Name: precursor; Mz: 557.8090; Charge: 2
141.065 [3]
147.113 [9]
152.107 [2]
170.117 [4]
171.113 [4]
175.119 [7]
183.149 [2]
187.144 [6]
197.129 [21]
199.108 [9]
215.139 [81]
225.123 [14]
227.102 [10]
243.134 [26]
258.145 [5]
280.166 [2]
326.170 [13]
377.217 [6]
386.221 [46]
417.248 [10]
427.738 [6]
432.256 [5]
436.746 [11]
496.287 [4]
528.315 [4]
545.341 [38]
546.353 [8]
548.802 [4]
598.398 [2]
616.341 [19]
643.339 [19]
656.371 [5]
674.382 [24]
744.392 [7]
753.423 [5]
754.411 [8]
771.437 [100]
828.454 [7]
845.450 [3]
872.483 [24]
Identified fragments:
| m/z | ion |
|---|---|
| 147.113 | y1 |
| 171.113 | int(TP-CO) |
| 199.108 | int(TP) |
| 215.139 | a2 |
| 225.123 | b2-H2O |
| 227.102 | int(PE) |
| 243.134 | b2 |
| 258.145 | y2-H2O |
| 326.170 | b3-H2O |
| 377.217 | y6-H2O^2 |
| 386.221 | y6^2 |
| 427.738 | y7-H2O^2 |
| 432.256 | y3 |
| 436.746 | y7^2 |
| 496.287 | int(PELR) |
| 528.315 | y4-NH3 |
| 545.341 | y4 |
| 548.802 | p-H2O^2 |
| 656.371 | y5-H2O |
| 674.382 | y5 |
| 753.423 | y6-H2O |
| 754.411 | y6-NH3 |
| 771.437 | y6 |
| 872.483 | y7 |
Likeliest peptide: ELTPELREK
Posterior probability: 99%
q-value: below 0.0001; Taxon: Equus caballus; Order taken from the database: E1-L2, R7-E8

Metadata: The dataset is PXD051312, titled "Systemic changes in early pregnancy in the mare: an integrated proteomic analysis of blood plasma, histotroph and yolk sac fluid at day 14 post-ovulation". Taxonomy: Equus caballus. Digestion: trypsin. Spectra were acquired by HCD fragmentation.